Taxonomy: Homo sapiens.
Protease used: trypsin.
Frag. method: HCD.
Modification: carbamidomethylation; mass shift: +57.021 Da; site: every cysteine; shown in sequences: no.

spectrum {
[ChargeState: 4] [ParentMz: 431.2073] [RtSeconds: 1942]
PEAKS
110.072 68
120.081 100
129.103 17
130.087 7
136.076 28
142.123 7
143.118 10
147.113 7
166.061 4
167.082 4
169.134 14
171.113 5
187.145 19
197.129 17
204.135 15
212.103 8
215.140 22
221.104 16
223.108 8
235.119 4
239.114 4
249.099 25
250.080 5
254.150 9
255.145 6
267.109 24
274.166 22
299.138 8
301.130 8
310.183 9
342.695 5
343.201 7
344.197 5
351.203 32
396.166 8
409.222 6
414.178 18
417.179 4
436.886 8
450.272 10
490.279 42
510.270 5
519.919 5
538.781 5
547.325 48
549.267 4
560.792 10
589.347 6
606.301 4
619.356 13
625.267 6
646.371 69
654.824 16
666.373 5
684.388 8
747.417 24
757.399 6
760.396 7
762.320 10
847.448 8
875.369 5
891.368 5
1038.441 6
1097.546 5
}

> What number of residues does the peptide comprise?
Number of residues: 14.

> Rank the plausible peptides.
FEHPNSYYHPVFGK [0.99]

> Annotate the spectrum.
y1 at 147.113 | y2 at 204.135 | y3 at 351.203 | y4 at 450.272 | y5 at 547.325 | y5^2+ at 274.166 | y6 at 684.388 | y6^2+ at 342.695 | y7 at 847.448 | y9 at 1097.546 | y10^2+ at 606.301 | y11^2+ at 654.824 | y11^3+ at 436.886 | b3 at 414.178 | b7 at 875.369 | b8 at 1038.441 | y1-H2O at 129.103 | y1-NH3 at 130.087 | b3-H2O at 396.166 | internal PV-CO at 169.134 | internal PV at 197.129 | internal PN at 212.103 | internal HP at 235.119 | internal EH-CO at 239.114 | internal EH-H2O at 249.099 | internal EH at 267.109 | internal PNS at 299.138 | internal YH at 301.130 | internal PVF at 344.197 | internal PNSYY at 625.267 | internal PNSYYH at 762.320 | immonium H at 110.072 | immonium F at 120.081 | immonium Y at 136.076

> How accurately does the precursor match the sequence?
Calc. m/z 431.2072, error +0.2 ppm.

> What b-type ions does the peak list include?
b3, b7 and b8.

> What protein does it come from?
Carbohydrate sulfotransferase 8 (CHST8, Q9H2A9), residues 272 to 285; number of other genes with the same peptide: 1.

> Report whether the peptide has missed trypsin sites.
It has none.